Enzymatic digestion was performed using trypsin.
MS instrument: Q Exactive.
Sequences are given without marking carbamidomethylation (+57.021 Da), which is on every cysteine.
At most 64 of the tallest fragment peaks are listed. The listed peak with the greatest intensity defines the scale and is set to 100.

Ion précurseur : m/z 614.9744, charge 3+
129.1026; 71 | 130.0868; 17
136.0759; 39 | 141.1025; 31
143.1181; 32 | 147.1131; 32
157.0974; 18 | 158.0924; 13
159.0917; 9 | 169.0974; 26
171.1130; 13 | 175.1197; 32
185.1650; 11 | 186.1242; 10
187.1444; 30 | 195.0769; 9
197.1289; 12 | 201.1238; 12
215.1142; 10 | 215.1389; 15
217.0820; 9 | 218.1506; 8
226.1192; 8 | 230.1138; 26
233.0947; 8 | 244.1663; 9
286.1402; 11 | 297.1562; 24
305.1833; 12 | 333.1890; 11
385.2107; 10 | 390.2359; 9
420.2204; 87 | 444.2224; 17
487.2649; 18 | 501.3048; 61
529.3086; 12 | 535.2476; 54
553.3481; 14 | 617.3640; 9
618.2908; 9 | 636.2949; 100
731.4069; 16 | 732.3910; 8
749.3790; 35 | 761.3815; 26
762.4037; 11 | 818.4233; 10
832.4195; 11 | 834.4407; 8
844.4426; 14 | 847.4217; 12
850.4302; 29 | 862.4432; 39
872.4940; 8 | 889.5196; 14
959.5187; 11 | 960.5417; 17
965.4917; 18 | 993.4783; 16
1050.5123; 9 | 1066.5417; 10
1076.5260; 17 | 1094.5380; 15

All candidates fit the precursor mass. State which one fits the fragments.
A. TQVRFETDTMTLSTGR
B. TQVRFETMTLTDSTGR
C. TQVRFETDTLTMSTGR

B, i.e. TQVRFETMTLTDSTGR. The b and y ion matches total 6 for A, 11 for B and 6 for C.

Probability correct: 0.99
Peak identities: 636.2949 y6, 420.2204 y4, 535.2476 y5, 862.4432 b7, 749.3790 y7, 175.1197 y1, 187.1444 int TL-28, 850.4302 y8, 230.1138 b2, 965.4917 a8, 1076.5260 b9-18, 993.4783 b8, 1094.5380 b9, 215.1389 int TL, 158.0924 y1-17, 197.1289 int TL-18, 333.1890 y3, 832.4195 y8-18, 1066.5417 a9, 215.1142 y2-17, 618.2908 y6-18, 217.0820 int TD, 233.0947 int TM
Probable second peptide in the scan: VGLDLNGAVAATK, 2+, precursor 614.85. Ions: 147.1131 y1, 157.0974 b2, 385.2107 b4, 390.2359 y4, 617.3640 y7, 731.4069 y8, 959.5187 y10